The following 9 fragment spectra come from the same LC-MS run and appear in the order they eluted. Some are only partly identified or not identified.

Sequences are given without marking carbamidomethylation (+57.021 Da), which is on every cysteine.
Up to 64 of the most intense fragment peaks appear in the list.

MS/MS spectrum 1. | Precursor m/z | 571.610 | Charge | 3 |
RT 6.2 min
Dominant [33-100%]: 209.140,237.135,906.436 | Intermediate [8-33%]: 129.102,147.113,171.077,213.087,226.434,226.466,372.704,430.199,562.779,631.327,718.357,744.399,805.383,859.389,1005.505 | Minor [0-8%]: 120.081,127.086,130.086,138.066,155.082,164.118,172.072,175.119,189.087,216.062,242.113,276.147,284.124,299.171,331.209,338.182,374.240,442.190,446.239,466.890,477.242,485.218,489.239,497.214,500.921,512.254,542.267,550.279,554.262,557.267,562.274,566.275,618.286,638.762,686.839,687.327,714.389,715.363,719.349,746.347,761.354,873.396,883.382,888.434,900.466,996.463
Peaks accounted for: -
Sequence: unidentified

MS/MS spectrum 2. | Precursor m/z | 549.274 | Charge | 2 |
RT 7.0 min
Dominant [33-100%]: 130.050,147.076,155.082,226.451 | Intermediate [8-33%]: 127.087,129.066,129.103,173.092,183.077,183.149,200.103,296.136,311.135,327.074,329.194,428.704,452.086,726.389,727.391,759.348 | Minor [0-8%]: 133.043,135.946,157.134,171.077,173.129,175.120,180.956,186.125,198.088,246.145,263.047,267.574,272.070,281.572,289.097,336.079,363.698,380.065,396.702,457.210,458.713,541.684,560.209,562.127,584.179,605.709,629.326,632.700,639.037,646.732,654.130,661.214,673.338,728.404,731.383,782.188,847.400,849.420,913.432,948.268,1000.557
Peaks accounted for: -
Sequence: no confident match

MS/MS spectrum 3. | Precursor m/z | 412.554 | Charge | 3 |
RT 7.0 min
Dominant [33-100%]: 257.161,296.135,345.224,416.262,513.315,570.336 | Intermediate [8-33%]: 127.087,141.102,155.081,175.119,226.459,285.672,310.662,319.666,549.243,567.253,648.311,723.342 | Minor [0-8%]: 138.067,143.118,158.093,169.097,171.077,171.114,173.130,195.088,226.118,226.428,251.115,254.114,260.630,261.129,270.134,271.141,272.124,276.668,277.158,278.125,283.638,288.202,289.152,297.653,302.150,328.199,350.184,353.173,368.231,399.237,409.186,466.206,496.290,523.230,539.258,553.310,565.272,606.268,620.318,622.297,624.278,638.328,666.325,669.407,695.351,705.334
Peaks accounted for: -
Sequence: unassigned

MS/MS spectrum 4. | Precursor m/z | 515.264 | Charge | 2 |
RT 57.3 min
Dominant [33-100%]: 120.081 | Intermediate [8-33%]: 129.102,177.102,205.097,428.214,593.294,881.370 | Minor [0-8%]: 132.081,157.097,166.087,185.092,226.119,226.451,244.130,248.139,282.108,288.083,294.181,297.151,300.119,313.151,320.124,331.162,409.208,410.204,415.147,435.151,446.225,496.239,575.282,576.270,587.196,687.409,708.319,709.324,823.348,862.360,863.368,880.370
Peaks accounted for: -
Sequence: unassigned

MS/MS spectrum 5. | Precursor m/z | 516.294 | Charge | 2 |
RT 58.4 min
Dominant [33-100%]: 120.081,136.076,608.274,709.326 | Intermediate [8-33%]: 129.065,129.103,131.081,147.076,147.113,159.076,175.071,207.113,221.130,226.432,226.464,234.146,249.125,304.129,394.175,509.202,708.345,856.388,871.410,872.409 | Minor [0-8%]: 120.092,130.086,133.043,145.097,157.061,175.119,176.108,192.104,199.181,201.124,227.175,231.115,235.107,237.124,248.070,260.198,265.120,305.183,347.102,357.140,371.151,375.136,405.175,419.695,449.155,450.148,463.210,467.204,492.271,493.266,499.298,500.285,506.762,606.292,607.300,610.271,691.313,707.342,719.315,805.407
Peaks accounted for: -
Sequence: unknown

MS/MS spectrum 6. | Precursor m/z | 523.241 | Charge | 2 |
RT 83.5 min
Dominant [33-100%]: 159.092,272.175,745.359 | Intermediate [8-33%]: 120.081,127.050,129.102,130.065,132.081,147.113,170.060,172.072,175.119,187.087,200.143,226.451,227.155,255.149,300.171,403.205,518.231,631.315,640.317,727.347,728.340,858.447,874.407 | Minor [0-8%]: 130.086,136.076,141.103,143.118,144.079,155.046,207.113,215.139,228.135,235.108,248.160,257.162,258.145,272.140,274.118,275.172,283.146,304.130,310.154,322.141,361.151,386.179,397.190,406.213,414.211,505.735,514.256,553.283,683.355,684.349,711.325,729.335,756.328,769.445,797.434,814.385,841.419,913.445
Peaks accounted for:
* 147.113 = y1
* 275.172 = y2
* 406.213 = y3
* 553.283 = y4
* 640.317 = y5
* 727.347 = y6
* 874.407 = y7
* 172.072 = b2
* 129.102 = y1-H2O
* 130.086 = y1-NH3
* 257.162 = y2-H2O
* 258.145 = y2-NH3
* 155.046 = b2-NH3
* 144.079 = a2
* 120.081 = F immonium
Sequence: GNFSSFMQK, almost certain, 99%
Bonds covered: 7 of 8
Order not shown by the fragments: G1-N2

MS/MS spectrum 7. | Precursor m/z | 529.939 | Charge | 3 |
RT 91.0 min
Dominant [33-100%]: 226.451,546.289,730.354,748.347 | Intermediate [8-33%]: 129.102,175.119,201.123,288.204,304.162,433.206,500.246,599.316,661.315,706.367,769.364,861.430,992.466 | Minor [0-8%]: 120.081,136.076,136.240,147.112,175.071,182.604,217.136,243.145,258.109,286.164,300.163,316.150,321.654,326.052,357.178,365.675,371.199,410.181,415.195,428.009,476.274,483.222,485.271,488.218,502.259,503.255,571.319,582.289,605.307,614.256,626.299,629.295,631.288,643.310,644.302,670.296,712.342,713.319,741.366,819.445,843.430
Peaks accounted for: -
Sequence: no peptide assigned
A peptide near this m/z would explain some peaks: NKQEVMISDLEER/3 at m/z 530.93, with y1 175.119, b2 243.145, y2 304.162, y3 433.206, b4 500.246, y4 546.289, b5 599.316, y5 661.315, b6 730.354, y6 748.347, y7 861.430, y8 992.466

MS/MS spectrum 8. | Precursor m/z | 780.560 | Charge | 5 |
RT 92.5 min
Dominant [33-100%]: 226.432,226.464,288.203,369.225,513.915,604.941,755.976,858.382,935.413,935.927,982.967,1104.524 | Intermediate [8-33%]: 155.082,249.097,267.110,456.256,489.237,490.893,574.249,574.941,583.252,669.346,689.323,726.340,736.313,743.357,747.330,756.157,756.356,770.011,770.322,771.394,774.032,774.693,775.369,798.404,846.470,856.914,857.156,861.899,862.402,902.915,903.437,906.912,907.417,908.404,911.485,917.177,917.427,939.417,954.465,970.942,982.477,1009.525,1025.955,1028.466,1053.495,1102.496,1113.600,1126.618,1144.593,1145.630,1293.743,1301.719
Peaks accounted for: -
Sequence: unidentified

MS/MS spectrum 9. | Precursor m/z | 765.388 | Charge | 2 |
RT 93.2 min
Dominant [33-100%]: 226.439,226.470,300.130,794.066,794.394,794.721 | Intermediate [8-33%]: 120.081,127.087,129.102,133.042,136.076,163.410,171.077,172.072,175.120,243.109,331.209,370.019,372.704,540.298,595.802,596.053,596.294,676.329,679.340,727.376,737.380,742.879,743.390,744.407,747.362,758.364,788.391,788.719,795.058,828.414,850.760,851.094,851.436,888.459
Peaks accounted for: -
Sequence: unknown

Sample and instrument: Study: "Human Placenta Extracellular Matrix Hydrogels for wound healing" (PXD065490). Sample from Homo sapiens. Placental ECM proteins extracted, trypsin digested, C18 desalted; label-free reverse-phase nanoLC (Vanquish Neo) on Orbitrap Exploris 480 with FAIMS Pro. Conditions of this sample: material: decellularized placental extracellular matrix. Digestion of the proteins employed trypsin. The instrument in this experiment was Orbitrap Exploris 480.